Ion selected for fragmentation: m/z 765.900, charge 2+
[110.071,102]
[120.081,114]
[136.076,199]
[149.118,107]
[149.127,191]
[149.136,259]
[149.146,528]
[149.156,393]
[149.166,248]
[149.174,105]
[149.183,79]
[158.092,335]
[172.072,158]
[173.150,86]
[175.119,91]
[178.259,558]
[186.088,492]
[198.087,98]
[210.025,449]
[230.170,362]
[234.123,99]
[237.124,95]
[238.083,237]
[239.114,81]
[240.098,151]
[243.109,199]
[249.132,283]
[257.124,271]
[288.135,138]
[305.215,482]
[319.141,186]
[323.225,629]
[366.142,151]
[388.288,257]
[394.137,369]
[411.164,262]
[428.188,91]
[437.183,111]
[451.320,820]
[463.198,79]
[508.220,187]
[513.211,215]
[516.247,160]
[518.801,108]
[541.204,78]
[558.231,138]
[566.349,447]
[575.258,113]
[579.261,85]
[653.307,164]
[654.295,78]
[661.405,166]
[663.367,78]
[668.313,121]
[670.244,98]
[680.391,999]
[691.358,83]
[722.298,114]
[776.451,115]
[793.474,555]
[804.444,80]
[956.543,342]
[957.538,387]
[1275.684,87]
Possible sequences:
1. NAAGNFYINDK(tmtpro) (confident)
Modifications: a TMTpro tag on K11
Formula: C62[13C]7H104N16[15N]2O21
Explained intensity: 43%
From protein: Delta-1-pyrroline-5-carboxylate dehydrogenase, mitochondrial (Aldh4a1, Q8CHT0)
Neutral mass: 1529.785 Da
Order not fixed by the main ion series: N1-A2, G4-N5
Assignments:
| m/z | ion |
|---|---|
| 120.081 | imm(F) |
| 136.076 | imm(Y) |
| 158.092 | a_2 |
| 186.088 | b_2 |
| 239.114 | b_3-H2O |
| 240.098 | b_3-NH3 |
| 243.109 | AGN internal |
| 257.124 | b_3 |
| 305.215 | intact tag |
| 319.141 | GNF internal |
| 411.164 | b_5-NH3 |
| 428.188 | b_5 |
| 451.320 | y_1 |
| 558.231 | b_6-NH3 |
| 566.349 | y_2 |
| 575.258 | b_6 |
| 663.367 | y_3-NH3 |
| 680.391 | y_3 |
| 776.451 | y_4-NH3 |
| 793.474 | y_4 |
| 956.543 | y_5 |

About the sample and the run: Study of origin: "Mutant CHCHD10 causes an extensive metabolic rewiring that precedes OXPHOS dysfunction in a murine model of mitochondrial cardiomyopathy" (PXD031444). The sample was taken from Mus musculus. Experimental condition: material: heart. The enzyme used for digestion was trypsin. Which instrument and fragmentation? Orbitrap Fusion Lumos and HCD.